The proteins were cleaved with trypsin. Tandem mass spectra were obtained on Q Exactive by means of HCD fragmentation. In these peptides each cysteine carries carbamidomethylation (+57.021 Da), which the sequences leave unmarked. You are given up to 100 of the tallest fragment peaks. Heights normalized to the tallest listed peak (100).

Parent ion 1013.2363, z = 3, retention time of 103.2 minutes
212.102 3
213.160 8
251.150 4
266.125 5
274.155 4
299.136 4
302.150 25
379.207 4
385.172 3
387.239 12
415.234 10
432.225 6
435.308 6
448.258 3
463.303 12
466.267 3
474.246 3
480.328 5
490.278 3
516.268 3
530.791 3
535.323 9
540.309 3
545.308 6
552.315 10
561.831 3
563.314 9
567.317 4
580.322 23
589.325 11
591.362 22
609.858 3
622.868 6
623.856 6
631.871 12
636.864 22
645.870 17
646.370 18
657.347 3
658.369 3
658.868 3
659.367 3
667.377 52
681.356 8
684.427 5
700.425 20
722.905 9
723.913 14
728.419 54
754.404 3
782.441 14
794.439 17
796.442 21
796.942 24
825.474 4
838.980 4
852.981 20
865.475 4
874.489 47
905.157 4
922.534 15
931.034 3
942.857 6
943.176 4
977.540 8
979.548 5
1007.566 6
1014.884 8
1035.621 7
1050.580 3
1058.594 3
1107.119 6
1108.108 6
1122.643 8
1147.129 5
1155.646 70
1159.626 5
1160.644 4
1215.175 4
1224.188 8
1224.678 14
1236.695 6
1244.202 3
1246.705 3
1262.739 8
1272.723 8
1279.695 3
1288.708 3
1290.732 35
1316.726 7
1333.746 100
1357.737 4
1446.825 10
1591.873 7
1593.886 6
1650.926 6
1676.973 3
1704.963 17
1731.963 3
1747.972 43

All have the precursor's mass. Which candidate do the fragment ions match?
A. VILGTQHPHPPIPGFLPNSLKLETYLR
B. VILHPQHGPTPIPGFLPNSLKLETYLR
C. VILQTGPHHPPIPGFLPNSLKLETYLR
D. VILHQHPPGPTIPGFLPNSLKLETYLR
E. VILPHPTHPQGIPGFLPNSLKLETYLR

D: VILHQHPPGPTIPGFLPNSLKLETYLR.

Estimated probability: 0.99
Labelled peaks: y11 at 1333.746, y21^2 at 1155.646, b6 at 728.419, y11^2 at 667.377, y15^2 at 874.489, y15 at 1747.972, b12 at 1290.732, int(PGF) at 302.150, b15^2 isotope at 796.942, b11-H2O^2 at 580.322, b5 at 591.362, b12-H2O^2 at 636.864, b15^2 at 796.442, a6 at 700.425, b16^2 at 852.981, b12^2 isotope at 646.370, b12^2 at 645.870, y6 at 794.439, b16 at 1704.963, b8 at 922.534, y12^2 at 723.913, b4 at 463.303, b11^2 at 589.325, int(IPGF) at 415.234, y12 at 1446.825, y4 at 552.315, b14^2 at 722.905, y9 at 1122.643, y5 at 681.356, b2 at 213.160, b12-H2O at 1272.723, a12 at 1262.739, b15 at 1591.873, y11-NH3 at 1316.726, y8 at 1035.621, y14 at 1650.926, y10 at 1236.695, parent-NH3^3 at 1007.566, a4 at 435.308, y13 at 1593.886, y20^2 at 1107.119, int(HQ) at 266.125, y21-NH3^2 at 1147.129, b9 at 979.548, int(LHQ) at 379.207, int(PNS) at 299.136, y22-H2O^2 at 1215.175, b7 at 825.474, int(LH) at 251.150, b9^2 at 490.278, y11-NH3^2 isotope at 659.367, y23-NH3^2 at 1279.695, y11-NH3^2 at 658.868, a16 at 1676.973, int(LHQH) at 516.268, b20^2 at 1058.594, y9^2 at 561.831, y11-H2O^2 at 658.369, int(PN) at 212.102, int(PGPTI) at 466.267, y16^2 at 931.034